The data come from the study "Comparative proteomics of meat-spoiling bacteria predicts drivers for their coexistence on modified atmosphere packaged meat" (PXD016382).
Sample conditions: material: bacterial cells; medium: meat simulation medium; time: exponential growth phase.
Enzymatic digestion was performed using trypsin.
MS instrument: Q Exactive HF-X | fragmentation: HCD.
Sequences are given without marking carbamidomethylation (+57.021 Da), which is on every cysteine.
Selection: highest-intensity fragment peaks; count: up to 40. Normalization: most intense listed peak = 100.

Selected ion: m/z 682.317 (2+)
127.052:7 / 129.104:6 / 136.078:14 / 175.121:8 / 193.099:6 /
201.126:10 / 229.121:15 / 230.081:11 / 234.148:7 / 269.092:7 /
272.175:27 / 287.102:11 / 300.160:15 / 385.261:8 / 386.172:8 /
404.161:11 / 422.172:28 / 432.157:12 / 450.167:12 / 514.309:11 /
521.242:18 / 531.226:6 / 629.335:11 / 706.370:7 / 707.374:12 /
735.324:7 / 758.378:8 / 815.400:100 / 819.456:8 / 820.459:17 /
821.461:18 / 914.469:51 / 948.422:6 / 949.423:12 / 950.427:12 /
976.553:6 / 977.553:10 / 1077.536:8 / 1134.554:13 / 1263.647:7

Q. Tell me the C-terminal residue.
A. Arginine, symbol R.

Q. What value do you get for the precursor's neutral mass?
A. Evaluating 2 × (m/z − 1.00728) gives 1362.619 Da.

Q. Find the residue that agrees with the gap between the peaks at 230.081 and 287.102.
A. The two peaks differ by 57.021; this matches glycine (G), residue mass 57.021.

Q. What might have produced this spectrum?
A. GN[+0.9840]GGYVGEDEIPR (95%)

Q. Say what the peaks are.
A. [(175.12, "y1 +R"), (272.18, "y2 +P"), (385.26, "y3 +I"), (514.31, "y4 +E"), (629.34, "y5 +D"), (758.38, "y6 +E"), (815.40, "y7 +G"), (914.47, "y8 +V"), (1077.54, "y9 +Y"), (1134.55, "y10 +G"), (230.08, "b3 +GN[+0.9840]G"), (287.10, "b4 +G"), (450.17, "b5 +Y"), (269.09, "b4-H2O"), (432.16, "b5-H2O"), (531.23, "b6-H2O"), (422.17, "a5"), (136.08, "Imm-Y")]